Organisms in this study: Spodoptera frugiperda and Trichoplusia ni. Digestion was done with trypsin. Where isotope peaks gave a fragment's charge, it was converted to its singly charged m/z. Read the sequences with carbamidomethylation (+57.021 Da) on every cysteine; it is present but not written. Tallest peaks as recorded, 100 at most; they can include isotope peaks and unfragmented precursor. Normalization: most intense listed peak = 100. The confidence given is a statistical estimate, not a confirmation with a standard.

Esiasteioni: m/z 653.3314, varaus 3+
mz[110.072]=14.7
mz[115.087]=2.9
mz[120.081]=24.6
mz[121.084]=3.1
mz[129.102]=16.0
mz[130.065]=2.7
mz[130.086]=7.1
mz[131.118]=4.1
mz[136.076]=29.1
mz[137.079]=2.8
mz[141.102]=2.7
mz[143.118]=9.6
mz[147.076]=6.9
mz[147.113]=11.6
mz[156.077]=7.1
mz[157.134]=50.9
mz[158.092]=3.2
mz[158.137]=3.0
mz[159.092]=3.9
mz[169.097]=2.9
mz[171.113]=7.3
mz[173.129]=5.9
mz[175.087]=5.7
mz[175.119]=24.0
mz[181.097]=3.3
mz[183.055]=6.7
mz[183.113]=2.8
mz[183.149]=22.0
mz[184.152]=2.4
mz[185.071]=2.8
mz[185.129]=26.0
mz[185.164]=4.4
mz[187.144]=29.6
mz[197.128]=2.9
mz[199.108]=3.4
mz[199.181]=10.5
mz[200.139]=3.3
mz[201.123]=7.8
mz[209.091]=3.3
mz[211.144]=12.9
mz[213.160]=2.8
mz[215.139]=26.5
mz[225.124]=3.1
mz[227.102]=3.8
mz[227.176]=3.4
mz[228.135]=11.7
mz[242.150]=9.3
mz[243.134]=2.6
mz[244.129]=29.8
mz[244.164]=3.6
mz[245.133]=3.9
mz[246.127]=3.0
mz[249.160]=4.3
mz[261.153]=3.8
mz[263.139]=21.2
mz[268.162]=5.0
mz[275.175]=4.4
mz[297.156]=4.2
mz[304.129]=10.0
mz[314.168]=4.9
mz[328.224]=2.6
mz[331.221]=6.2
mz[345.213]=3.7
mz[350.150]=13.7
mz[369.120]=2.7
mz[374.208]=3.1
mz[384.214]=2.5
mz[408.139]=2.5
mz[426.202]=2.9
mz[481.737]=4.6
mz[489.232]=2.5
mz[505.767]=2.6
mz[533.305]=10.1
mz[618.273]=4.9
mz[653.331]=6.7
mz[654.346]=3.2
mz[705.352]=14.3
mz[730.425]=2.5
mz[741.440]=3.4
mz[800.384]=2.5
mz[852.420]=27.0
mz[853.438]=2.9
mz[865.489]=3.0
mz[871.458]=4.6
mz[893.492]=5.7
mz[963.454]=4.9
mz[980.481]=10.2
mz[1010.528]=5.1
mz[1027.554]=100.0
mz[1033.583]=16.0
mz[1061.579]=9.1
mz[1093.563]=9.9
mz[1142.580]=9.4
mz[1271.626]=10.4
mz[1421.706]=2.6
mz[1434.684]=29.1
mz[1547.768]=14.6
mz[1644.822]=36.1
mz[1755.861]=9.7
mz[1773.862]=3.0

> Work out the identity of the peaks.
y1 at 175.119, y2 at 331.221, y8 at 1027.554, y9 at 1142.580, y10 at 1271.626, y11 at 1434.684, y12 at 1547.768, y13 at 1644.822, y14 at 1773.862, b2 at 185.129, b3 at 314.168, y1-NH3 at 158.092, y6-NH3 at 800.384, y8-NH3 at 1010.528, y8-NH3++ at 505.767, y14-H2O at 1755.861, a2 at 157.134, precursor+++ at 653.331, int PLY at 374.208, int YED at 408.139, int PLYED at 618.273, Imm-Y at 136.076, Imm-Y 13C at 137.079, a2 13C at 158.137

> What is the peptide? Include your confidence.
AIEPLYEDPIEEVERR
Posterior probability: 0.99

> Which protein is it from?
Uncharacterized protein LOC118279169 (LOC118279169, A0A9R0DWI0, Spodoptera frugiperda), residues 54 to 69.

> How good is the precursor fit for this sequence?
Since the calculated m/z is 653.3337, the error works out to -3.5 ppm.